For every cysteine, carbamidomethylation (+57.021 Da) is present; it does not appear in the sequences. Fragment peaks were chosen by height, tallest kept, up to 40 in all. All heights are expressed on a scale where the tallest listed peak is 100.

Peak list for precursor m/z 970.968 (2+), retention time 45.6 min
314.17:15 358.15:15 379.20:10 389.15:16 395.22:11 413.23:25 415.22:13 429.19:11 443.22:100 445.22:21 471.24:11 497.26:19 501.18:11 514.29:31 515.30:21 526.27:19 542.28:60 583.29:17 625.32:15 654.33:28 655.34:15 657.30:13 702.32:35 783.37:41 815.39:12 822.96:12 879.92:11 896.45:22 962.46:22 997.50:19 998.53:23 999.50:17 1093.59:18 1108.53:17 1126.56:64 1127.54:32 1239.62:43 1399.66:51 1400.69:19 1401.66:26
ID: ALEEVCIETIEAGFMTK
Assignment confidence: secure, 99%
Lower-ranked matches: none
PTMs: only the fixed ones; Molecular formula: C84H137N19O29S2; Monoisotopic mass: 1939.9271 Da; Matched intensity: 66%; Bond coverage: 12 of 16; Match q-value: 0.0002; Observed mass: 1939.921 Da; Order taken from the database: A1-E3, M15-K17
Fragment annotation:
314.17 15 b(3)
358.15 15 n/a
379.20 10 y(3)
389.15 16 int. EVC
395.22 11 n/a
413.23 25 n/a
415.22 13 a(4)
429.19 11 n/a
443.22 100 b(4)
445.22 21 n/a
471.24 11 int. LEEV
497.26 19 n/a
501.18 11 n/a
514.29 31 a(5)
515.30 21 n/a
526.27 19 y(4)
542.28 60 b(5)
583.29 17 y(5)
625.32 15 n/a
654.33 28 y(6)
655.34 15 n/a
657.30 13 n/a
702.32 35 b(6)
783.37 41 y(7)
815.39 12 b(7)
822.96 12 n/a
879.92 11 n/a
896.45 22 y(8)
962.46 22 precursor-NH3 2+
997.50 19 y(9)
998.53 23 n/a
999.50 17 n/a
1093.59 18 n/a
1108.53 17 y(10)-H2O
1126.56 64 y(10)
1127.54 32 n/a
1239.62 43 y(11)
1399.66 51 y(12)
1400.69 19 n/a
1401.66 26 n/a

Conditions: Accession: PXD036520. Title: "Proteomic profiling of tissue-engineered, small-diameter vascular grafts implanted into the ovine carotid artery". Species of origin: Ovis aries. Proteolytic enzyme: trypsin. Instrument = timsTOF Pro.